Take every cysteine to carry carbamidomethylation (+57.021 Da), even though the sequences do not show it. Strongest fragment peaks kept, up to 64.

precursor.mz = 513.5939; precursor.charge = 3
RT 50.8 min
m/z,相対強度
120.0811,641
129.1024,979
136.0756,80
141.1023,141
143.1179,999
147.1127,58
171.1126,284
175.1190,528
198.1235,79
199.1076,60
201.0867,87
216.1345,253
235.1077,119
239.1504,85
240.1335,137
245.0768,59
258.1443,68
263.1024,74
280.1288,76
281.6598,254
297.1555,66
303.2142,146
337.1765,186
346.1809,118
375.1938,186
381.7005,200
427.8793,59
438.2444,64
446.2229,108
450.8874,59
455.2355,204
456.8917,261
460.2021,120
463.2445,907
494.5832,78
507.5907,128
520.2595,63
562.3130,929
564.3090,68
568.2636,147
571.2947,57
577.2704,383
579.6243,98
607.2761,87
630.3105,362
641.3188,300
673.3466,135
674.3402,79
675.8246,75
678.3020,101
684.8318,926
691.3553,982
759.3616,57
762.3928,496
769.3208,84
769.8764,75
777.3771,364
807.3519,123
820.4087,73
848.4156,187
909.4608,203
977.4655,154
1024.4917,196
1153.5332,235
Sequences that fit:
* GLSKEDFAEVCKR (0.99)
Mods: only the fixed ones
Chemical formula: C65H107N19O22S
Source protein: Multiple myeloma tumor-associated protein 2 (MMTAG2, Q9BU76)
Observed mass: 1537.760 Da
Interpreted peaks:
- imm F, 120.0811
- a2, 143.1179
- b2, 171.1126
- y1, 175.1190
- int SK-18, 198.1235
- int AE, 201.0867
- int SK, 216.1345
- int DF-28, 235.1077
- b3-18, 240.1335
- int ED, 245.0768
- b3, 258.1443
- int DF, 263.1024
- y4^2, 281.6598
- y2, 303.2142
- y5-18^2, 337.1765
- y5^2, 346.1809
- y6^2, 381.7005
- y10^3, 427.8793
- y3-17, 446.2229
- y7^2, 455.2355
- y11^3, 456.8917
- int SKED, 460.2021
- y3, 463.2445
- y12^3, 494.5832
- p-18^3, 507.5907
- y4, 562.3130
- y9-18^2, 568.2636
- y9^2, 577.2704
- b6, 630.3105
- y10^2, 641.3188
- y5-18, 673.3466
- y11-18^2, 675.8246
- y11^2, 684.8318
- y5, 691.3553
- b7-18, 759.3616
- y6, 762.3928
- b7, 777.3771
- b8, 848.4156
- y7, 909.4608
- b9, 977.4655
- y8, 1024.4917
- y9, 1153.5332

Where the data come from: Sample species: Homo sapiens. MS/MS fragmentation: HCD.